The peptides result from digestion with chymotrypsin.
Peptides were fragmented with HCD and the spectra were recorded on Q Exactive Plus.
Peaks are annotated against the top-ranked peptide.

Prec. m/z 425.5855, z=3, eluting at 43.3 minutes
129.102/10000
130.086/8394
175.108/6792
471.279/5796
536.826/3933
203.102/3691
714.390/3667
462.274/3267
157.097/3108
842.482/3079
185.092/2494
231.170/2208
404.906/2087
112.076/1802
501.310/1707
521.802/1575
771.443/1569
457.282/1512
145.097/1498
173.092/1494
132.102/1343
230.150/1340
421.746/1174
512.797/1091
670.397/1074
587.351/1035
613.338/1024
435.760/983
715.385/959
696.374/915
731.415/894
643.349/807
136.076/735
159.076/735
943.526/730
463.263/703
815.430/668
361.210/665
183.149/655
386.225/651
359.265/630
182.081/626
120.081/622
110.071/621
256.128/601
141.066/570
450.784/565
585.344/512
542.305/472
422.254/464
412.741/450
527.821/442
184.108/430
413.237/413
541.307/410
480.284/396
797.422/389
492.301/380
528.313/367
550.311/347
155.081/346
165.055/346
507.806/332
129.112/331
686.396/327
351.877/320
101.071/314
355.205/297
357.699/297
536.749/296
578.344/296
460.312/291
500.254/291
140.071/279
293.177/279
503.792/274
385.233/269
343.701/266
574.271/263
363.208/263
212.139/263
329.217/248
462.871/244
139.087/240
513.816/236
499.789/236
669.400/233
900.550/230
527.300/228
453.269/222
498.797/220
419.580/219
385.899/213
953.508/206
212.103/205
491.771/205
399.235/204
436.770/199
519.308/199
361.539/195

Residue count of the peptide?
Length: 12 residues.

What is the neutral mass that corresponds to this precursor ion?
1273.735 Da, which is the difference m/z − 1.00728 multiplied by 3.

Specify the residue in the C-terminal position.
Residue: leucine or isoleucine (L/I).

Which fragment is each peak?
132.10  y1 +L
231.17  y2 +V
359.27  y3 +K
460.31  y4 +T
450.78  y8++
501.31  y9++ +T
536.83  y10++ +A
587.35  y11++ +T
203.10  b2 +TT
815.43  b8
492.30  y9-H2O++
527.82  y10-H2O++
528.31  y10-NH3++
578.34  y11-H2O++
185.09  b2-H2O
256.13  b3-H2O
797.42  b8-H2O
175.11  a2
419.58  p-H2O+++
329.22  int. TKV
129.11  R immonium

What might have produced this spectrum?
TTATGRNITKVL
Confidence: very high, 99%